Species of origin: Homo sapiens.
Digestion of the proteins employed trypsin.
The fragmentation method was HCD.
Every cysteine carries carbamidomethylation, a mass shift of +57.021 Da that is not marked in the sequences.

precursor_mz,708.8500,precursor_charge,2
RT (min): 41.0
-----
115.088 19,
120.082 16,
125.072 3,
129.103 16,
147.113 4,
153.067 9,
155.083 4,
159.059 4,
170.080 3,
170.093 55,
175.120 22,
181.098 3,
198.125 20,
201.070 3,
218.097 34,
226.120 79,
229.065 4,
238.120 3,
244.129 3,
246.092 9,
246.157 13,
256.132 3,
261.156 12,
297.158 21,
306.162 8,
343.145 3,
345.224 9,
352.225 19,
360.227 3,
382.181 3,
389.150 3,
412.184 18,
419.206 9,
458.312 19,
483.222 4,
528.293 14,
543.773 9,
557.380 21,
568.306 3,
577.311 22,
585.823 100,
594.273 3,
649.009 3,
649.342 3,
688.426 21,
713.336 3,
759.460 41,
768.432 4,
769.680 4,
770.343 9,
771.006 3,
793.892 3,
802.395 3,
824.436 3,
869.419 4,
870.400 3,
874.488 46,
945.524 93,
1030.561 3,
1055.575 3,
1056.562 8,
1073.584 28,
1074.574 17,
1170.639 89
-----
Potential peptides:
1. NMPQADAMVLVAR via the M+1 peak (0.90)
Modifications: none
Elemental formula: C59H102N18O18S2
Matched intensity: 72%
Cleavages seen: 11 of 12
Taxon: Homo sapiens
Neutral mass: 1415.685 Da (M+1 peak)
Stretches of unproven order: N1-M2
Ions assigned:
175.120  y1
246.157  y2
345.224  y3
458.312  y4
557.380  y5
688.426  y6
759.460  y7
874.488  y8
945.524  y9
1073.584  y10
1170.639  y11
585.823  y11²⁺
246.092  b2
343.145  b3
1055.575  y10-H2O
1056.562  y10-NH3
528.293  y10-H2O²⁺
577.311  y11-NH3²⁺
229.065  b2-NH3
218.097  a2
198.125  int(PQ-CO)
226.120  int(PQ)
297.158  int(PQA)
389.150  int(ADAM)
412.184  int(PQAD)
483.222  int(PQADA)